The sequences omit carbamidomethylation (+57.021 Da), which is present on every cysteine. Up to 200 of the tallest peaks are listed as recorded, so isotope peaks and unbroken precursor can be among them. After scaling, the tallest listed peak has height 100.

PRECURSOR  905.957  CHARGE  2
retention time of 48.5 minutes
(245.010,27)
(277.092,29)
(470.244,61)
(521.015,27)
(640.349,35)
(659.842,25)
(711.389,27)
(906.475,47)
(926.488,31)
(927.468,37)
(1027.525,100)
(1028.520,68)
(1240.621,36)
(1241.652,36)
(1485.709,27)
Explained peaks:
* 470.244 = y4
* 640.349 = y6
* 711.389 = y7
* 926.488 = y9
* 1027.525 = y10
* 1240.621 = y12
* 1028.520 = y10 M+1
Suggested sequence: EVVDQNVTSQAGIGHTR
Assignment confidence: 90%
Molecular formula: C74H123N25O28; Monoisotopic mass: 1809.8969 Da; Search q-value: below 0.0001; Protein's organism: Bacillus atrophaeus; Neutral mass: 1809.899 Da

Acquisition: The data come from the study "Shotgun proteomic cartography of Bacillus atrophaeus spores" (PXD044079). Taxon: Bacillus atrophaeus ATCC 9372. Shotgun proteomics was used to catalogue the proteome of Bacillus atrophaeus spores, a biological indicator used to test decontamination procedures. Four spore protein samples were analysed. Spore proteins briefly migrated on SDS-PAGE, excised as a single band, trypsin digested, and analysed by LC-MS/MS on a Q Exactive HF. Recorded for this sample: strain: ATCC 9372; material: spores; extract: SDS-PAGE single band, trypsin digest. Enzyme used for proteolysis: trypsin. Instrument of acquisition: Q Exactive HF.